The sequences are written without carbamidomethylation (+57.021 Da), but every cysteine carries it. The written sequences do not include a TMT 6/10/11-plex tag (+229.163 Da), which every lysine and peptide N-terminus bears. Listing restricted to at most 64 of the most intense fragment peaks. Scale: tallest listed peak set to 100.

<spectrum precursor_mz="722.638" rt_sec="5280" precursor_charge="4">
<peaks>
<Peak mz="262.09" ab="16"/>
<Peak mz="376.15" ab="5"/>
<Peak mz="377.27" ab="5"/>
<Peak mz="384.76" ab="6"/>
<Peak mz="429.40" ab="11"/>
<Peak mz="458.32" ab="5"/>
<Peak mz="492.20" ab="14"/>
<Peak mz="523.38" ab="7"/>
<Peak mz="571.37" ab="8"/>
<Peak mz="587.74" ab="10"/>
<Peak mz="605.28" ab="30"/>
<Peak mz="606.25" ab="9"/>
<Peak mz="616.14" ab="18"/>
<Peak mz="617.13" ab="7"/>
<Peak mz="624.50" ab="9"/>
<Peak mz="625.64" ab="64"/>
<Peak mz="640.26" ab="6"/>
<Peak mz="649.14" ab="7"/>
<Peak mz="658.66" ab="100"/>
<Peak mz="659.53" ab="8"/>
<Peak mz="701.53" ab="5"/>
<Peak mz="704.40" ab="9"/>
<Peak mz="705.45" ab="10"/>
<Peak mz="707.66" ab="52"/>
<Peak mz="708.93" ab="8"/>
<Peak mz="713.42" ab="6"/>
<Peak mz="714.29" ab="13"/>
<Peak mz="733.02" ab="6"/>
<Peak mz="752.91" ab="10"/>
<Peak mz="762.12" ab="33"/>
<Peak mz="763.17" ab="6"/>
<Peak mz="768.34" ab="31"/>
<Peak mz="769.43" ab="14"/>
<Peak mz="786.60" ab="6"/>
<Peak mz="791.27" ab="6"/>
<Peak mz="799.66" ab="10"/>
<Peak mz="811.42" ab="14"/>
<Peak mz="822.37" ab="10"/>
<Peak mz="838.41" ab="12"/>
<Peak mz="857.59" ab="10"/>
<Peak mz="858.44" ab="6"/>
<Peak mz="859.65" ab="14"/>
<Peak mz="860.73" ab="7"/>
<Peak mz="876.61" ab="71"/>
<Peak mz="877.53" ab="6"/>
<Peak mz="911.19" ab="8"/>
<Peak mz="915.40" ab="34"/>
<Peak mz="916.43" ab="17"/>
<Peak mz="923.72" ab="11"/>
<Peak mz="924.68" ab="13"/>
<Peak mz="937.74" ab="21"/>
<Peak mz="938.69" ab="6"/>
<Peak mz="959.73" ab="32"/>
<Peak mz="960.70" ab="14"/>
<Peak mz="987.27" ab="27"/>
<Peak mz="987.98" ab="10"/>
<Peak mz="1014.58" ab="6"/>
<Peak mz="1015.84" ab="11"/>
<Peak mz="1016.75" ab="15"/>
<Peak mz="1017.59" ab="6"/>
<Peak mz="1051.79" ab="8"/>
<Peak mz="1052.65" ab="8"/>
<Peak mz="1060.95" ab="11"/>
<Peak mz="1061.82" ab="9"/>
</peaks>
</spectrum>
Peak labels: 262.09 is y2 +SR, 377.27 is y3 +D, 492.20 is y4 +D, 605.28 is y5 +L, 768.34 is y6 +Y, 384.76 is y6²⁺, 915.40 is y7 +F, 1014.58 is y8 +V, 859.65 is y14²⁺, 959.73 is y16²⁺ +AE, 571.37 is b3 +MPL, 857.59 is b6 +SQA, 429.40 is b6²⁺, 587.74 is b14³⁺, 937.74 is b15²⁺ +L, 625.64 is b15³⁺, 987.27 is b16²⁺ +V, 658.66 is b16³⁺, 1060.95 is b17²⁺ +F, 707.66 is b17³⁺, 762.12 is b18³⁺ +Y, 799.66 is b19³⁺ +L, 606.25 is y5 iso1, 858.44 is b6 iso1, 916.43 is y7 iso1
Best candidate: MPLSQAIAEHRPSLLVFYLDDSR
Conf.: high, 99%
Elemental formula: C127[13C]4H208N33[15N]O37S
Calculated mass: 2886.5265 Da
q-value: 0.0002
Precursor neutral mass: 2886.523 Da
Order taken from the database: M1-L3, S4-A6, A8-E9, H10-L14, S22-R23

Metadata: This one is from Synechococcus elongatus PCC 7942 = FACHB-805. Conditions of this sample: strain: PCC 7942; time: dawn; extract: soluble supernatant fraction. Peptides were produced with trypsin as the protease. Fragmentation was carried out by CID, with Orbitrap Fusion Lumos as the instrument. Expect fragment mass errors of up to 0.5 m/z.